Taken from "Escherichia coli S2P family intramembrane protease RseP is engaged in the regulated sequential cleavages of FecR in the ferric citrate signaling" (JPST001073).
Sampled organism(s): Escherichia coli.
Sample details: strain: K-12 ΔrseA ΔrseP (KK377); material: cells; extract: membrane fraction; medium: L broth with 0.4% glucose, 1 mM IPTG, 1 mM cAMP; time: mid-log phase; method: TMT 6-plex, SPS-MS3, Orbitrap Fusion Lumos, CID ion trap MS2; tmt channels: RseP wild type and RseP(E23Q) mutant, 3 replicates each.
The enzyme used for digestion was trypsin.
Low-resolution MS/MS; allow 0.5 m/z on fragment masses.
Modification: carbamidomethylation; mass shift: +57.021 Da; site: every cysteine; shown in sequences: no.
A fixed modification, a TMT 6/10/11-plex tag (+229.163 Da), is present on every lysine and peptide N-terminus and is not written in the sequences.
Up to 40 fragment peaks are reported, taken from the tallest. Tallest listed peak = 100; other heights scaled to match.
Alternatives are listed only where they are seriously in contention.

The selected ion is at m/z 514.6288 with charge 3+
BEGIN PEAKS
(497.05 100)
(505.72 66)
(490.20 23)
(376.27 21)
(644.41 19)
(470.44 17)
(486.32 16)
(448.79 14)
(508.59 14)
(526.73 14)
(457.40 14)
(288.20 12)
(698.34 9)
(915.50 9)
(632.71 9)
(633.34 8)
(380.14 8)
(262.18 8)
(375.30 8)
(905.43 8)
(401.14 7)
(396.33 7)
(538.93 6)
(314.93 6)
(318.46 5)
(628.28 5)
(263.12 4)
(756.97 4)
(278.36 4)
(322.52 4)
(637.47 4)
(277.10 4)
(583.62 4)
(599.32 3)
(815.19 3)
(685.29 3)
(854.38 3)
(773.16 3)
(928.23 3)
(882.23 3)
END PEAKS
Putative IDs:
1. SDVLFNFNK: highly likely, 90%
Modified residues: only the fixed ones
Elemental formula: C66[13C]8H114N14[15N]2O19
Calculated mass: 1540.8655 Da
Error: -0.6 ppm
Matched intensity: 23%
Bonds covered: 5 of 8
From protein: Outer membrane protein A (ompA, P0A911)
Precursor neutral mass: 1540.865 Da
Order not shown by the fragments: S1-L4
Peak labels: 376.27 [y1]; 396.33 [b5++]; 490.20 [y2]; 508.59 [precursor-H2O+++]; 526.73 [b7++]; 637.47 [y3]; 644.41 [b4]; 905.43 [b6]